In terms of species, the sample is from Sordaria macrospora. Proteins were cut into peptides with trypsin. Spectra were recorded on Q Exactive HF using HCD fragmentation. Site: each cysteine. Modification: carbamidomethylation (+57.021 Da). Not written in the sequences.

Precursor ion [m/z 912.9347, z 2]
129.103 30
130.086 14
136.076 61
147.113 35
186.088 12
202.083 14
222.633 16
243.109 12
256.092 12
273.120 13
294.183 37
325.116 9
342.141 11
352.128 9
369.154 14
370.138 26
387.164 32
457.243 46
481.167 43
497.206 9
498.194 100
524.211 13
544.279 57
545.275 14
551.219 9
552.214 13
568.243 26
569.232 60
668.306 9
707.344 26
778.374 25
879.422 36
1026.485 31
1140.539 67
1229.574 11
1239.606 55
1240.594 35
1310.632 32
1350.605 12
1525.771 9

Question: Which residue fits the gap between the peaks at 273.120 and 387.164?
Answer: The distance between the peaks is 114.044, which fits the residue mass of asparagine (N), 114.043.

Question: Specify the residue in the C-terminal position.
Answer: Lysine, symbol K.

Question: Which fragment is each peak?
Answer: [(129.103, "y1-H2O"), (130.086, "y1-NH3"), (136.076, "imm. Y"), (147.113, "y1"), (186.088, "b2"), (202.083, "int. SN"), (243.109, "int. NQ"), (256.092, "b3-NH3"), (273.120, "b3"), (294.183, "y2"), (369.154, "b4-H2O"), (370.138, "b4-NH3"), (387.164, "b4"), (457.243, "y3"), (497.206, "b5-H2O"), (498.194, "b5-NH3"), (544.279, "y4"), (568.243, "b6-H2O"), (569.232, "b6-NH3"), (668.306, "b7-NH3"), (707.344, "y5"), (778.374, "y6"), (879.422, "y7"), (1026.485, "y8"), (1140.539, "y9"), (1239.606, "y10"), (1310.632, "y11"), (1350.605, "b13-H2O")]

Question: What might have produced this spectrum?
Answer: QGSNQAVNFTAYSYFK (almost certain)

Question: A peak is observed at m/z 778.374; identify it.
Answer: The ion y6 gives the peak at m/z 778.374; it corresponds to the last 6 residues (AYSYFK), charge 1+.

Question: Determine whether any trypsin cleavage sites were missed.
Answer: No.